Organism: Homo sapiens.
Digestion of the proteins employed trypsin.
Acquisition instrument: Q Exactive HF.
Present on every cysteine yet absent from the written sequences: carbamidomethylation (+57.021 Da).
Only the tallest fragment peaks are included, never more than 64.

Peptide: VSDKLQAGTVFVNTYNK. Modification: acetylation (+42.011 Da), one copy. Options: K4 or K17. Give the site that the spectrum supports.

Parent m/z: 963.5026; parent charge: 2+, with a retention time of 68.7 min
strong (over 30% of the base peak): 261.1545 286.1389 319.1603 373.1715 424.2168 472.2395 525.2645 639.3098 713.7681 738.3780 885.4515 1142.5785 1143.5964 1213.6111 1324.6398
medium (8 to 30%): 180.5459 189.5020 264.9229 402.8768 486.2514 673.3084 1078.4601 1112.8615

Site: K4. Peptide: VSDK(ac)LQAGTVFVNTYNK. The fragment evidence, y5 at 639.3098, y10 at 1142.5785 and y11 at 1213.6111, agrees with K4 but not with K17.

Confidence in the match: almost certain
Identified fragments:
mz,ion
261.1545,y2
286.1389,internal DK(ac)
373.1715,internal SDK(ac)
424.2168,y3
472.2395,b4
486.2514,internal SDK(ac)L
525.2645,y4
639.3098,y5
738.3780,y6
885.4515,y7
1142.5785,y10
1213.6111,y11
1324.6398,y12-NH3